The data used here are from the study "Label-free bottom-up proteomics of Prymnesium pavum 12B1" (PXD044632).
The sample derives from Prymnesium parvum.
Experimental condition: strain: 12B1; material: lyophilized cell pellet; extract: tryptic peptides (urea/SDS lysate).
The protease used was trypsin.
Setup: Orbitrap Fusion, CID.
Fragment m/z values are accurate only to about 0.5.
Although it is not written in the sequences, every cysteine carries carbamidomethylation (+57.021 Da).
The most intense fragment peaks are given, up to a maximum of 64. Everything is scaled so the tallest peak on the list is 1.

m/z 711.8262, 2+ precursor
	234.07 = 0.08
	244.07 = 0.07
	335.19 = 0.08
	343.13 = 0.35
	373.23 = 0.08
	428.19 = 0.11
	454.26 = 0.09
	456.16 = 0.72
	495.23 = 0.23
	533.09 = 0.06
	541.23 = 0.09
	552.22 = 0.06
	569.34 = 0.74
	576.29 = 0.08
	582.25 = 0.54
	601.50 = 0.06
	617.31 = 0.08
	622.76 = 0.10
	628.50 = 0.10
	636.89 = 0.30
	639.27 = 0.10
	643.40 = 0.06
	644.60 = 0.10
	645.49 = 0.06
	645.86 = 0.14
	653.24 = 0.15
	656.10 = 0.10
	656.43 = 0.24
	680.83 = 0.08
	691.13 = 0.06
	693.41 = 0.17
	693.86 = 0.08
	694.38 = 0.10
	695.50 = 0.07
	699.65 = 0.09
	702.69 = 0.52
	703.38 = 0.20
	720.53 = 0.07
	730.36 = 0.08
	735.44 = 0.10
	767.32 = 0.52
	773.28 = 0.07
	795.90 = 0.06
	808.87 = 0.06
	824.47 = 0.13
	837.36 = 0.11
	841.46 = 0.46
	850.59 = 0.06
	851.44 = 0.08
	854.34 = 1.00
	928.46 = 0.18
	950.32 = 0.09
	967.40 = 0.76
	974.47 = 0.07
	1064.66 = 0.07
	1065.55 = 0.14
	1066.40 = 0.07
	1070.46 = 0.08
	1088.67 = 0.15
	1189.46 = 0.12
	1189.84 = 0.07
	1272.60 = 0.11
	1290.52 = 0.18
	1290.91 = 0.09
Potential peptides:
1) DINILSNASCTTN [firm, 99%]
Molecular formula: C56H95N17O24S; Theoretical neutral mass: 1421.6457 Da; Mass error: -5.5 ppm; Intensity explained: 68%; Backbone bonds with an ion: 10 of 12; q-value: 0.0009
Labelled peaks:
234.07 → y2
335.19 → y3
343.13 → b3
428.19 → a4
456.16 → b4
495.23 → y4
552.22 → b5-NH3
569.34 → b5
582.25 → y5
639.27 → b6-NH3
653.24 → y6
656.43 → b6
702.69 → parent-H2O++
767.32 → y7
824.47 → b8-NH3
837.36 → y8-NH3
841.46 → b8
854.34 → y8
928.46 → b9
950.32 → y9-NH3
967.40 → y9
1070.46 → b10-H2O
1189.46 → b11
1272.60 → b12-H2O
1290.52 → b12